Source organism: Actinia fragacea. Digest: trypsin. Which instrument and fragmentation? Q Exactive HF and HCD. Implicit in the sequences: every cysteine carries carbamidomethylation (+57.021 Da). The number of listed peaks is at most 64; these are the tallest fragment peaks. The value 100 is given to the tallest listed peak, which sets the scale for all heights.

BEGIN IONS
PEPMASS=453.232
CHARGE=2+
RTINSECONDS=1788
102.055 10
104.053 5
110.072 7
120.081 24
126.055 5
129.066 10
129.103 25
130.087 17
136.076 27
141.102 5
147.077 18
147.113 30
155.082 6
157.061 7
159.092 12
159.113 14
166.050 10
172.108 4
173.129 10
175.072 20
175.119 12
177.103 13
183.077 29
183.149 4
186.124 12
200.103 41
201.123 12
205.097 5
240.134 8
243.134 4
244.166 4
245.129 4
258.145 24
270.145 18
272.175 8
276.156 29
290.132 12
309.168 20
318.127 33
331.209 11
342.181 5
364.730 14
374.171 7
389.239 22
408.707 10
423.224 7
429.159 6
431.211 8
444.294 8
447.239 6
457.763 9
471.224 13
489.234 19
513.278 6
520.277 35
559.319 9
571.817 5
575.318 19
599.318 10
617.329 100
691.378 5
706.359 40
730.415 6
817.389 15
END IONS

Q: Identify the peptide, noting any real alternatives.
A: AQMWIEK
Chance of being right: 99%

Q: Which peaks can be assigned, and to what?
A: 102.055 -> immonium E | 104.053 -> immonium M | 129.103 -> y(1)-H2O+ | 130.087 -> y(1)-NH3+ | 147.113 -> y(1)+ | 159.092 -> immonium W | 172.108 -> a(2)+ | 183.077 -> b(2)-NH3+ | 200.103 -> b(2)+ | 258.145 -> y(2)-H2O+ | 276.156 -> y(2)+ | 389.239 -> y(3)+ | 408.707 -> y(6)-H2O++ | 431.211 -> int. MWI | 575.318 -> y(4)+ | 706.359 -> y(5)+ | 817.389 -> y(6)-NH3+

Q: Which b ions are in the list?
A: b2.